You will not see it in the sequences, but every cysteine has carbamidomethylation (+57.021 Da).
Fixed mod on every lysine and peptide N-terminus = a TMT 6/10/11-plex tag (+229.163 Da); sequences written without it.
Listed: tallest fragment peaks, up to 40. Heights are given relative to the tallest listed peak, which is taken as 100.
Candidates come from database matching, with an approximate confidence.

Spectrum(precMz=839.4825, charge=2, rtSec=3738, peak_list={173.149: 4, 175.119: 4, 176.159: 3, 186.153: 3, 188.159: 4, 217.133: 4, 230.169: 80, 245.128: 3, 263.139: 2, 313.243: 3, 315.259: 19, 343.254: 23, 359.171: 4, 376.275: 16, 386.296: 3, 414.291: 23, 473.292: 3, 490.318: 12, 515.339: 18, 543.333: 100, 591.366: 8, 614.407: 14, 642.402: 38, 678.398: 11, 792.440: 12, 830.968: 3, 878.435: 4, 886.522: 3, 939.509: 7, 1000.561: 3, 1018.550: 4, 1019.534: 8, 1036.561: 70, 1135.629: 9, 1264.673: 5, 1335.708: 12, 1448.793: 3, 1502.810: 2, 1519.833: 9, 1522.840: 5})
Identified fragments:
  376.275 y1 +K
  490.318 y2 +N
  591.366 y3 +T
  678.398 y4 +S
  792.440 y5 +N
  939.509 y6 +F
  1036.561 y7 +P
  1135.629 y8 +V
  1264.673 y9 +E
  1335.708 y10 +A
  343.254 b1 +I
  414.291 b2 +A
  543.333 b3 +E
  642.402 b4 +V
  886.522 b6 +PF
  1000.561 b7 +N
  473.292 y2-NH3
  1018.550 y7-H2O
  1019.534 y7-NH3
  315.259 a1
  386.296 a2
  515.339 a3
  614.407 a4
  830.968 p-NH3++
  217.133 internal PF-CO
  245.128 internal PF
  359.171 internal PFN
  230.169 whole tag
Sequence: IAEVPFNSTNK
Estimated confidence: confident
Mods: only the fixed ones
Mass error: +0.1 ppm
Matched intensity: 92%
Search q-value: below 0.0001
Measured neutral mass: 1676.950 Da

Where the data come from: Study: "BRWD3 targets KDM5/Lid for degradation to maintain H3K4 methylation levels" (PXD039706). This one is from Drosophila melanogaster. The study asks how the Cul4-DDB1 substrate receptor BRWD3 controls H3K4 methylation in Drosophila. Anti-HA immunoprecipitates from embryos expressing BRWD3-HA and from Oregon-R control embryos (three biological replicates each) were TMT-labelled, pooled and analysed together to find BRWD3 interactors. Recorded for this sample: material: embryos; time: 18-24 h after egg laying; extract: anti-HA immunoprecipitation; mixed conditions: BRWD3-HA IP and Oregon-R control IP, 3 replicates each. Enzyme used for proteolysis: trypsin. Tandem mass spectra were obtained on Orbitrap Fusion by means of HCD fragmentation.